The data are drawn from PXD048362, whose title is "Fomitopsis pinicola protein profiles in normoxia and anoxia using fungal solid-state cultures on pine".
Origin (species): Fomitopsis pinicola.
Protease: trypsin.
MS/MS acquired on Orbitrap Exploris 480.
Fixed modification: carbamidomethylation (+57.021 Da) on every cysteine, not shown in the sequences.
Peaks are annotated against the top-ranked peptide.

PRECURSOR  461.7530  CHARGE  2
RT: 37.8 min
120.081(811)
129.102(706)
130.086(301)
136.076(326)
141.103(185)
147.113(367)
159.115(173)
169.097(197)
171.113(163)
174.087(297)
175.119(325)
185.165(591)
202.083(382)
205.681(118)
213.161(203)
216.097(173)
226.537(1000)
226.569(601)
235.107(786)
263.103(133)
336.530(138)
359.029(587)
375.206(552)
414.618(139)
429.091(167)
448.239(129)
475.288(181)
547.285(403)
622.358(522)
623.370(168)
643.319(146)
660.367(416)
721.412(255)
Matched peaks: {"y(1)": 147.113, "y(4)": 475.288, "y(5)": 622.358, "y(6)": 721.412, "b(2)": 202.083, "y(1)-H2O": 129.102, "y(1)-NH3": 130.086, "a(2)": 174.087, "imm(F)": 120.081}
Assignment: NSVFSQLK
Est. probability: 98%
Could also be: none found
Modifications: none
Molecular formula: C41H67N11O13
Monoisotopic mass: 921.4920 Da